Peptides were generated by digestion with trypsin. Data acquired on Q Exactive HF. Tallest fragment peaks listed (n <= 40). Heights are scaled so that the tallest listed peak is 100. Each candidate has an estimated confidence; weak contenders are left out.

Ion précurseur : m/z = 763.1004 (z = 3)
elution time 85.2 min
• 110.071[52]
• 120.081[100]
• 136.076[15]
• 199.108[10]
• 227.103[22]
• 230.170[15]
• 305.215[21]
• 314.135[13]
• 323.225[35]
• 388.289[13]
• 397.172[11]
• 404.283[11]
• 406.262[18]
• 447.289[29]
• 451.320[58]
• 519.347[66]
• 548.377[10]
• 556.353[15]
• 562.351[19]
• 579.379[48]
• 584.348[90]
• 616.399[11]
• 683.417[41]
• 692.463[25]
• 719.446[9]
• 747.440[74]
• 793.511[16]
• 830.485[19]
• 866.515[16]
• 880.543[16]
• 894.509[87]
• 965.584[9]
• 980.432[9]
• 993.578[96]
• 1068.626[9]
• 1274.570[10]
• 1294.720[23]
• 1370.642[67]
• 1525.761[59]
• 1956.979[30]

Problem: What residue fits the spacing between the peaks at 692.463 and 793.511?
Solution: The interval measures 101.048 and matches threonine (T), residue mass 101.048.

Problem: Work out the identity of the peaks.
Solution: y1 = 451.320, y2 = 579.379, y3 = 692.463, y4 = 793.511, y5 = 880.543, y7 = 1068.626, y9 = 1294.720, b1 = 406.262, b2 = 519.347, b3 = 616.399, b4 = 747.440, b5 = 894.509, b6 = 993.578, y2-NH3 = 562.351, a4 = 719.446, a5 = 866.515, a6 = 965.584, internal-PE-CO = 199.108, internal-PE = 227.103, internal-PES = 314.135, imm(F) = 120.081, intact tag = 305.215

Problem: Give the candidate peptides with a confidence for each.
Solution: (tmtpro)-TIPMFVPESTSTLQK(tmtpro), secure

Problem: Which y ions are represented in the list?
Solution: y1, y2, y3, y4, y5, y7 and y9.

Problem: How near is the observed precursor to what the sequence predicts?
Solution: m/z calculated: 763.1003. Resulting error: +0.1 ppm.

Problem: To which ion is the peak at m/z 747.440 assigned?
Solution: The signal at m/z 747.440 is annotated b4: the first 4 residues (TIPM), charge 1+.